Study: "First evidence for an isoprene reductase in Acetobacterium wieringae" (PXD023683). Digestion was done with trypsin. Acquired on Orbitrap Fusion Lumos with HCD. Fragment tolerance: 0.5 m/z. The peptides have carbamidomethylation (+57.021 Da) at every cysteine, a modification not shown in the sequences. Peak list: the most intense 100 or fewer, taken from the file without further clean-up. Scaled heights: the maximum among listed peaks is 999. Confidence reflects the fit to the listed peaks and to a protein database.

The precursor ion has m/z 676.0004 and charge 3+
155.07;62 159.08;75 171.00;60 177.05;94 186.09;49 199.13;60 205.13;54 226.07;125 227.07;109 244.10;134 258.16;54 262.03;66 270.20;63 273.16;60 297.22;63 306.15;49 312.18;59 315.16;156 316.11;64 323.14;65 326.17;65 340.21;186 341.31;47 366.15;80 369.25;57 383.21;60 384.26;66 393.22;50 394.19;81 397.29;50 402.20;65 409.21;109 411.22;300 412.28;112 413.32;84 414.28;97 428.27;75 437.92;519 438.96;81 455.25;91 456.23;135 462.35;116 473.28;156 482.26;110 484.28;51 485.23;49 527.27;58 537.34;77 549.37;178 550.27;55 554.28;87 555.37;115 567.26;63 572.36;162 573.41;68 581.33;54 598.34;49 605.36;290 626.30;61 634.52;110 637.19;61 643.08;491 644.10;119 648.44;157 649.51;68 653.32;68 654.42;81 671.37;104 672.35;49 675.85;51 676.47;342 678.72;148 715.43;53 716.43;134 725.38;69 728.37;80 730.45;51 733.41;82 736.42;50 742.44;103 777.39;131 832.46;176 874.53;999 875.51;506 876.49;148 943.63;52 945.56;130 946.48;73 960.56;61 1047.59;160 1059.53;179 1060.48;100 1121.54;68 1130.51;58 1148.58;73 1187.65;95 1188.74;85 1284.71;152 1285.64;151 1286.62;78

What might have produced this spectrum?
SANEAVVAPGANAPEVSWEK
Confidence in the match: firm, 99%

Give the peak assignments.
b3 at 273.16, b4-18 at 384.26, b4 at 402.20, y7^2+ at 437.92, b5-18 at 455.25, b5-17 at 456.23, y3 at 462.35, b5 at 473.28, y4 at 549.37, y4 isotope at 550.27, b6-18 at 554.28, b6-17 at 555.37, b6 at 572.36, b6 isotope at 573.41, y12^2+ at 643.08, y5 at 648.44, y5 isotope at 649.51, b7-17 at 654.42, b7 at 671.37, b7 isotope at 672.35, y13^2+ at 678.72, b16-18^2+ at 730.45, b8 at 742.44, y6 or y15^2+ at 777.39, y7 at 874.53, y7 isotope at 875.51, y8 at 945.56, y8 isotope at 946.48, y9 at 1059.53, y9 isotope at 1060.48, y11 at 1187.65, y11 isotope at 1188.74, y12 at 1284.71, y12 isotope at 1285.64